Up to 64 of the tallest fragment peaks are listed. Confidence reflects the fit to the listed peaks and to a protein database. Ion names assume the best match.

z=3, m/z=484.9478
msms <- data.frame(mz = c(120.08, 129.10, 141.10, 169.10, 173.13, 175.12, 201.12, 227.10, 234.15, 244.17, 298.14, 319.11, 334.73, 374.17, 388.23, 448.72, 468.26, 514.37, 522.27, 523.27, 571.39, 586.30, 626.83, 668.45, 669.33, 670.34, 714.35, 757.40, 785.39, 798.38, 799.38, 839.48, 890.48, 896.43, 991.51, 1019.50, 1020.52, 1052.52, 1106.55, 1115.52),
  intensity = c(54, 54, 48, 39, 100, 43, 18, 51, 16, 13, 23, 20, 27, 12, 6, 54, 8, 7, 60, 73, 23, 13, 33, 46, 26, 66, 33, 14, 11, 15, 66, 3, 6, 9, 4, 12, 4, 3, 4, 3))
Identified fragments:
* 175.12 = y1
* 334.73 = y6(2+)
* 514.37 = y4
* 571.39 = y5
* 586.30 = b6
* 668.45 = y6
* 714.35 = b8
* 757.40 = a9
* 785.39 = b9
Assignment: SRAEAAAGAPGIILR, probability 90%
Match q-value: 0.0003
Precursor neutral mass: 1451.822 Da
Order not shown by the fragments: S1-A6, A7-G8
Likely interfering peptide: APEFPSYR, charge 2, m/z 483.74; its peaks: b2 169.10, b3 298.14, y4 522.27, y5 669.33, y6 798.38

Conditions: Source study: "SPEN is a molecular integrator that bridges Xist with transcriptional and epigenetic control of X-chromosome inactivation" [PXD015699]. Sample organism: Mus musculus. Experimental condition: material: nuclear extract; extract: GFP-trap immunoprecipitate. The proteins were cleaved with trypsin. Acquisition details: instrument Q Exactive HF-X, fragmentation HCD.